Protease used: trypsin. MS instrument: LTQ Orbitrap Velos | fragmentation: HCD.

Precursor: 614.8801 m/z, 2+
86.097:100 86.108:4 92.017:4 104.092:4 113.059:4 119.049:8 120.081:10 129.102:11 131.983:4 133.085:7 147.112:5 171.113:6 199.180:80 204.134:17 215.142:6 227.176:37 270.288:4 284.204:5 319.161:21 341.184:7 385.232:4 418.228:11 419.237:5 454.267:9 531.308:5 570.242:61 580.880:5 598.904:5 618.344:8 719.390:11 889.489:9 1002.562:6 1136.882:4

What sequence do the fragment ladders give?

The neutral mass calculated from the precursor m/z 614.8801 and charge 2+ is 1227.746 Da.

The y series goes from the C-terminus, and its starting value is water plus a proton (19.018):
y1 147.112: +128.094 = K
y2 204.134: +57.022 = G
y3 319.161: +115.027 = D
y4 418.228: +99.067 = V
y5 531.308: +113.080 = L/I
y6 618.344: +87.036 = S
y7 719.390: +101.046 = T
y9 889.489: +170.099 = maybe A + V, or G + L/I; order not shown
Going from the last y ion to the whole peptide (MH+): 339.26 = a gap, left open

So far the sequence reads <gap 339.26><gap 170.099>TSLVDGK, with masses in place of the unread parts. Any L could be I.

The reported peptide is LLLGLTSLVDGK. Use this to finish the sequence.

339.26 = LLL (calculated 339.252)
170.099 = GL (calculated 170.106)
Total: 1227.744 Da calculated, 1227.746 Da from the precursor.

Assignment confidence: 99%
Fragment annotation:
* 86.097 = immonium L/I
* 129.102 = y1-H2O
* 147.112 = y1
* 171.113 = internal LG
* 199.180 = a2
* 204.134 = y2
* 227.176 = b2
* 319.161 = y3
* 418.228 = y4
* 531.308 = y5
* 618.344 = y6
* 719.390 = y7
* 889.489 = y9